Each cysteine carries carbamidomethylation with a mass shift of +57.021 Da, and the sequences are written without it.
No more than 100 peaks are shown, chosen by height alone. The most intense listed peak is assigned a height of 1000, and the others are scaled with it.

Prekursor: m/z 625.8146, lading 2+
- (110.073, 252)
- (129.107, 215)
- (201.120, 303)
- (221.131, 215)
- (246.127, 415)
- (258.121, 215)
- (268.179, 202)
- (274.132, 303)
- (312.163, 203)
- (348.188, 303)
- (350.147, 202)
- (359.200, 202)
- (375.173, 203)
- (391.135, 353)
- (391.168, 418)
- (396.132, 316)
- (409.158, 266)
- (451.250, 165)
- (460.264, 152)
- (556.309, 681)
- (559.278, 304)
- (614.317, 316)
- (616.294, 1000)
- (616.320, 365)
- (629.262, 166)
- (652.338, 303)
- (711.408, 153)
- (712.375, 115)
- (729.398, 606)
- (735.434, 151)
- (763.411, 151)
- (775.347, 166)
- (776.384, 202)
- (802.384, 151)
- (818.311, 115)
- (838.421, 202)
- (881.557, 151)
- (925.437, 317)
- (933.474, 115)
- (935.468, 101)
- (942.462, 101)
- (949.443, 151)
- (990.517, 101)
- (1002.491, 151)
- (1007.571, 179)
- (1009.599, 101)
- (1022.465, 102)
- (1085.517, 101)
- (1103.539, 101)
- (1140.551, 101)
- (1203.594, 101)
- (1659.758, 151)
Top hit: FTCIIGPNGSGK - confident, 99%
Molecular formula: C54H87N15O17S; Monoisotopic mass: 1249.6125 Da; Species: Mus musculus; Stretches of unproven order: P7-N8, G9-K12
Explained peaks:
221.131 a2
274.132 y3-17
348.188 y4
391.135 b3-18
409.158 b3
559.278 y6
616.294 y7
712.375 y8-17
729.398 y8
942.462 b9-18
1002.491 y10
1085.517 y11-18
1103.539 y11

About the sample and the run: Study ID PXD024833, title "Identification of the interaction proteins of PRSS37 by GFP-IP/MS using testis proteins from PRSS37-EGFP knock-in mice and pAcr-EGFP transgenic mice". The sample material stems from Mus musculus. The sample: material: testis; genotype: pAcr-EGFP transgenic; extract: anti-GFP immunoprecipitation. The peptides result from digestion with trypsin. For these measurements the instrument was TripleTOF 5600.